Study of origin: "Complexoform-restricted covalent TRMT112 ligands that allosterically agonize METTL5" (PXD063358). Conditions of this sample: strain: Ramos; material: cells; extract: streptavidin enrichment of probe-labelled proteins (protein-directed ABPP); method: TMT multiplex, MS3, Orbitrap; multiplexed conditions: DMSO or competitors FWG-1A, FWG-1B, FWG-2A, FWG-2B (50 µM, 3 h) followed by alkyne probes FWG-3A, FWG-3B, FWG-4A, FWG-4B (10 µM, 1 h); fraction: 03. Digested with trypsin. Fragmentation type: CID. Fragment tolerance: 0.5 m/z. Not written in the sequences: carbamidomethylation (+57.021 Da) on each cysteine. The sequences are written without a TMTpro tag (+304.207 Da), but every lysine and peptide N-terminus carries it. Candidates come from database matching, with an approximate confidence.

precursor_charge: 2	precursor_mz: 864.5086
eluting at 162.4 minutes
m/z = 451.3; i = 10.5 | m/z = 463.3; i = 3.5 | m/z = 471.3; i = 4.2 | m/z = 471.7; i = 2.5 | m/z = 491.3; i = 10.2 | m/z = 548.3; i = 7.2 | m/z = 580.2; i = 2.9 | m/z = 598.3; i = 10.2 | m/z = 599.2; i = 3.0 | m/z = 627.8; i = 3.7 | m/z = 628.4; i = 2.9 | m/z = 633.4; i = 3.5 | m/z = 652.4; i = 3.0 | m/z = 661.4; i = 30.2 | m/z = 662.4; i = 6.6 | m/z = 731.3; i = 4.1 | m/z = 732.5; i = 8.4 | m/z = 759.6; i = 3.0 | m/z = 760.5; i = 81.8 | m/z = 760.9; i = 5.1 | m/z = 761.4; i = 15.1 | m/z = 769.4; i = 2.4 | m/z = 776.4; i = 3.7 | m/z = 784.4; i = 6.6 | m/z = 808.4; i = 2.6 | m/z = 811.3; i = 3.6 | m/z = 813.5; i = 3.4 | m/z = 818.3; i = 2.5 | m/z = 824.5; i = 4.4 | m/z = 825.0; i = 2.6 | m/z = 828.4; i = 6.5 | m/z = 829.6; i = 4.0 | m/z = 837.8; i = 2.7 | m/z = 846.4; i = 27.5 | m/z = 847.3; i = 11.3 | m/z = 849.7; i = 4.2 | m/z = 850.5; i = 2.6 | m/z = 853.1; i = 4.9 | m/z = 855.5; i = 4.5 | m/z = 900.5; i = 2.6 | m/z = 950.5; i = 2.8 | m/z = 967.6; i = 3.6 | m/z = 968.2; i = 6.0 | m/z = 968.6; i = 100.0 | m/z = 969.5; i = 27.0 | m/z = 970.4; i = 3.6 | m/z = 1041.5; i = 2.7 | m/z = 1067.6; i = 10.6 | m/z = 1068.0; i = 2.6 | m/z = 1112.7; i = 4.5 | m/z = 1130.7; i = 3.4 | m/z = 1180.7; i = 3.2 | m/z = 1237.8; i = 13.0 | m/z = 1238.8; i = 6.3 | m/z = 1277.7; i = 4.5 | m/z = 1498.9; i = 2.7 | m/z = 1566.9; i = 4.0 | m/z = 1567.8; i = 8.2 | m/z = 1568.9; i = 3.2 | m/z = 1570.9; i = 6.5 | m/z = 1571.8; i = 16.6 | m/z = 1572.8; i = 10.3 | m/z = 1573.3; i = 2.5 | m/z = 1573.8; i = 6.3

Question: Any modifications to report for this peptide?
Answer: No, none to report.

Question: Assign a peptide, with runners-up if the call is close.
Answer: WGLVPSWFK (very strong)

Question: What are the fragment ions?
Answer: [(451.3, "y1"), (463.3, "a1"), (491.3, "b1"), (548.3, "b2"), (598.3, "y2"), (599.2, "y2 iso1"), (633.4, "a3"), (661.4, "b3"), (662.4, "b3 iso1"), (732.5, "a4"), (760.5, "b4"), (784.4, "y3"), (855.5, "precursor-H2O++"), (950.5, "y5-H2O"), (968.6, "y5"), (969.5, "y5 iso1"), (1067.6, "y6"), (1112.7, "b7-H2O"), (1130.7, "b7"), (1180.7, "y7"), (1237.8, "y8"), (1238.8, "y8 iso1"), (1277.7, "b8")]

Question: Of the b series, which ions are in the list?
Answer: b1, b2, b3, b4, b7 and b8.

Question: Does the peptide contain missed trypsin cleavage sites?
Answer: None were missed.

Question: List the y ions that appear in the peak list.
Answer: y1, y2, y3, y5, y6, y7 and y8.

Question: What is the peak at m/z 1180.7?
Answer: Ion y7 is the peak at m/z 1180.7: the last 7 residues (LVPSWFK), charge 1+.